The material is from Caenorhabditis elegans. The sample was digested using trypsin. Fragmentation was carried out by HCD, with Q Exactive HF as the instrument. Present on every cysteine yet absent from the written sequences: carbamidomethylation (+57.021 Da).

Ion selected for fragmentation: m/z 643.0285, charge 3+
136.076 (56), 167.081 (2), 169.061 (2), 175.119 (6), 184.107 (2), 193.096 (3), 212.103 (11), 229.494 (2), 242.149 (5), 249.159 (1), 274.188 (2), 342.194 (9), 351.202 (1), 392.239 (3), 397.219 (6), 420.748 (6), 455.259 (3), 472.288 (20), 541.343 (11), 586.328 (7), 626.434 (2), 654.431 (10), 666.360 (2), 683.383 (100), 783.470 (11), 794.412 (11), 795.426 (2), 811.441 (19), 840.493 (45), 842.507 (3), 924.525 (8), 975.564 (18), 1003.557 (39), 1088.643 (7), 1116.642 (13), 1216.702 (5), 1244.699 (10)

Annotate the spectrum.
ion	m/z
y1	175.119
y2	274.188
y4	472.288
y5	586.328
y6	683.383
y6(2+)	342.194
y7	811.441
y8	924.525
b5	541.343
b6	654.431
b7	783.470
b7(2+)	392.239
b8	840.493
b8(2+)	420.748
b9	1003.557
b10	1116.642
b11	1244.699
y4-NH3	455.259
y6-NH3	666.360
y7-NH3	794.412
y7-H2O(2+)	397.219
a6	626.434
a9	975.564
a10	1088.643
a11	1216.702
PN-CO internal	184.107
PN internal	212.103
LQ internal	242.149
Y immonium	136.076

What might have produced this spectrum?
* RLLSAIEGYLQPNPTVR (very strong)